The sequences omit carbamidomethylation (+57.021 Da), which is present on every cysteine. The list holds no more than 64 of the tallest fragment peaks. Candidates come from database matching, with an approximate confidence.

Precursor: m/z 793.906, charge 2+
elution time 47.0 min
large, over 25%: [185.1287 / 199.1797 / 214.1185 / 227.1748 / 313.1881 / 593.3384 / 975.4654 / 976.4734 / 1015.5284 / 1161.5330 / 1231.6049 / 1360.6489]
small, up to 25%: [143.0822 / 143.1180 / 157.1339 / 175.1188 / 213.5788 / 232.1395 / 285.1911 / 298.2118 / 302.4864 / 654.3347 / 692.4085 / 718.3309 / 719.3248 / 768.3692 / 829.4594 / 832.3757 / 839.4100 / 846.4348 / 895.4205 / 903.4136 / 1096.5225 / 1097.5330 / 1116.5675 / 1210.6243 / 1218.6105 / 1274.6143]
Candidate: LIEDTGEHVFITGR
Estimated confidence: 0.90
Modified residues: none | Monoisotopic mass: 1585.8100 Da | Share of listed intensity explained: 44% | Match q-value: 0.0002 | Order not fixed by the main ion series: G6-E7, F10-T12
Explained peaks: a2 199.1797, y12 1360.6489, y9 1015.5284, b2 227.1748, y5 593.3384, b9-H2O 976.4734, y11 1231.6049, y1 175.1188, y7 829.4594, y6 692.4085, y10 1116.5675, b8 895.4205, y2 232.1395

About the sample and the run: The sample was taken from Microbacterium sp. Experimental condition: strain: HG3. Proteins were digested with trypsin. Instrument used: Q Exactive HF.